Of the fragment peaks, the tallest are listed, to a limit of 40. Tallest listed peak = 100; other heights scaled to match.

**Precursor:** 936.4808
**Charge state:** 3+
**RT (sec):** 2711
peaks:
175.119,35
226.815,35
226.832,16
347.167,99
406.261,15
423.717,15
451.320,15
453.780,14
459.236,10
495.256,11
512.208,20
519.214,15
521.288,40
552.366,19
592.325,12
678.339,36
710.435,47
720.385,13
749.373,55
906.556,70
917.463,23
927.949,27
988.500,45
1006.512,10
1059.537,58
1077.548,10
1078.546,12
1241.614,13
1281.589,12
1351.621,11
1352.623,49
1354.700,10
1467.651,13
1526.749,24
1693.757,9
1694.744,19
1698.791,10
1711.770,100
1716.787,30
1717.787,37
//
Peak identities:
ion	m/z
y1	451.32
y2	552.37
y4	710.44
y6	906.56
y6(2+)	453.78
b4	678.34
b5	749.37
b7	917.46
b8	988.50
b9	1059.54
internal-PGNNE	512.21
Proposed peptide: [TMTpro]-NSGDAPAAAPGNNETTEPVGTTK[TMTpro]
Chance of being right: 90%
Modifications: a TMTpro tag on the N-terminus and a TMTpro tag on K23
Formula: C105[13C]14H193N29[15N]4O44
Precursor mass error: -0.9 ppm
Measured neutral mass: 2806.421 Da

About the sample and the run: Enzymatic digestion was performed using trypsin. Recorded on Orbitrap Fusion Lumos.